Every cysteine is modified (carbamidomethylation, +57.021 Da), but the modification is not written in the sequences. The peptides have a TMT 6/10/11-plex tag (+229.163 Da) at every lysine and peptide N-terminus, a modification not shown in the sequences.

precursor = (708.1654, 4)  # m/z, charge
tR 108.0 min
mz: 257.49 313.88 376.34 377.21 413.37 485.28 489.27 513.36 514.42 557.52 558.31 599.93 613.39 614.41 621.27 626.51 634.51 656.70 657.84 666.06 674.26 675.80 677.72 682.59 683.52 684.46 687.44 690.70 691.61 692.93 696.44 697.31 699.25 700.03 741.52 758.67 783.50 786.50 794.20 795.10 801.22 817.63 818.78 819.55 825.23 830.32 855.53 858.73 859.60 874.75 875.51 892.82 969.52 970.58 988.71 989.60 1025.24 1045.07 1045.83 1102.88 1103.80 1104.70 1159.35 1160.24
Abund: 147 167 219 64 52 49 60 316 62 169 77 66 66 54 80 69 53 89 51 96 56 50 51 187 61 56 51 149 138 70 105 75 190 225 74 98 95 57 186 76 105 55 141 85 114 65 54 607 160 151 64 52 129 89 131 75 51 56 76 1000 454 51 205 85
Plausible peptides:
* ILTPEGEIFKEPYLDIHK | confident
PTMs: only the fixed ones | Formula: C125[13C]12H216N25[15N]3O35 | Calculated mass: 2828.6297 Da | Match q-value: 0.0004 | Organism: Homo sapiens | Precursor neutral mass: 2828.632 Da | Order not shown by the fragments: I1-T3, P4-E5, G6-E7, P12-Y13
Fragment annotation: 376.34 y1; 513.36 y2; 257.49 y2++; 313.88 y3++; 741.52 y4; 801.22 y9++; 874.75 y10++; 758.67 y15+++; 557.52 b3; 783.50 b5; 969.52 b7; 794.20 b10++; 858.73 b11++; 988.71 b13++; 1045.07 b14++; 1102.88 b15++; 1159.35 b16++; 377.21 y1 M+1; 514.42 y2 M+1; 970.58 b7 M+1

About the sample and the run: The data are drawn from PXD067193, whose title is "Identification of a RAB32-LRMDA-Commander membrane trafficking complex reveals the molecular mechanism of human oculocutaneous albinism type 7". Organism: Homo sapiens. Digestion protease: trypsin. Fragmentation was carried out by CID. Fragment m/z values are accurate only to about 0.5.